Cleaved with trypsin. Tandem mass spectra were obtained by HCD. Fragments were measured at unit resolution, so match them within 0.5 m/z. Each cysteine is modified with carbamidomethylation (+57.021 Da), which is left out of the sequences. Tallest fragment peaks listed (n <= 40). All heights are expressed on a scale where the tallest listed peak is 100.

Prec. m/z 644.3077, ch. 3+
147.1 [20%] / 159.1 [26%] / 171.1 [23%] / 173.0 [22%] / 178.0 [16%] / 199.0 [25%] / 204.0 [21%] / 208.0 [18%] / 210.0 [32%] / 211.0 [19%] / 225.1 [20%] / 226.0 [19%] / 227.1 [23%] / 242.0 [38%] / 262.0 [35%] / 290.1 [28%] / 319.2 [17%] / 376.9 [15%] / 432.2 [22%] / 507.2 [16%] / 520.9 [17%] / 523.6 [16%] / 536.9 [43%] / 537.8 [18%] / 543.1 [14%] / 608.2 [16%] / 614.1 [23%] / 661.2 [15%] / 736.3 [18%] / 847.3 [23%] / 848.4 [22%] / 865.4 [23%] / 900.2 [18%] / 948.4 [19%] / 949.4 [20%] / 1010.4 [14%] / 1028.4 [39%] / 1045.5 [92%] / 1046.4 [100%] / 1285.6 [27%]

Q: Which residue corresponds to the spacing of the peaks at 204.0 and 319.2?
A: The observed gap, 115.2, agrees with the residue mass of aspartate (D), 115.0.

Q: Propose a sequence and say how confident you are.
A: GVCESISGIYEKTSTDGK 99%

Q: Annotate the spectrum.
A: 1028.4 [y9]; 1285.6 [y12]; 159.1 [b3++]; 847.3 [y8-H2O]; 865.4 [y8]; 204.0 [y2]; 147.1 [y1]; 736.3 [y7]; 319.2 [y3]; 507.2 [y5]; 608.2 [y6]